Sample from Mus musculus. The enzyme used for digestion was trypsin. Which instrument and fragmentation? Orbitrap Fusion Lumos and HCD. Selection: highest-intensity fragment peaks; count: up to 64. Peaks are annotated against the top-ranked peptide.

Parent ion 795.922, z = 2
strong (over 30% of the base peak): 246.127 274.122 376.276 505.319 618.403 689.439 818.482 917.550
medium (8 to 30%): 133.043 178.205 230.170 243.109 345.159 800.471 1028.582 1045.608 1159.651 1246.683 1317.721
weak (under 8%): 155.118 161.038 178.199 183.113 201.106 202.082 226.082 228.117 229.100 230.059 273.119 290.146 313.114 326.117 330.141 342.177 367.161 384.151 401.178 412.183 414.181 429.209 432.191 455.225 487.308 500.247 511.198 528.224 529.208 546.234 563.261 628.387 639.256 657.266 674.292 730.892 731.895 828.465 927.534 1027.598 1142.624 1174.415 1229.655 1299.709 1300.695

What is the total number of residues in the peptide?
Its length is 12 residues.

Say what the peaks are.
y(1) +K[TMT6plex] 376.276; y(2) +E 505.319; y(3) +L 618.403; y(4) +A 689.439; y(5) +E 818.482; y(6) +V 917.550; y(7) +Q 1045.608; y(8) +N 1159.651; y(9) +S 1246.683; y(10) +A 1317.721; b(2) +C[Carbamidomethyl]I 274.122; b(3) +A 345.159; b(4) +S 432.191; b(5) +N 546.234; b(6) +Q 674.292; y(2)-H2O 487.308; y(5)-H2O 800.471; y(7)-H2O 1027.598; y(7)-NH3 1028.582; y(8)-NH3 1142.624; y(9)-NH3 1229.655; y(10)-H2O 1299.709; y(10)-NH3 1300.695; b(4)-H2O 414.181; b(5)-H2O 528.224; b(5)-NH3 529.208; b(6)-NH3 657.266; a(1) 133.043; a(2) 246.127; int(SN) 202.082; int(NQ) 243.109; int(ASN) 273.119; int(SNQ) 330.141; int(NQV) 342.177; int(ASNQ) 401.178; int(SNQV) 429.209; tag ion 230.170

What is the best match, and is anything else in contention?
C[Carbamidomethyl]IASNQVEALEK[TMT6plex], probability 0.99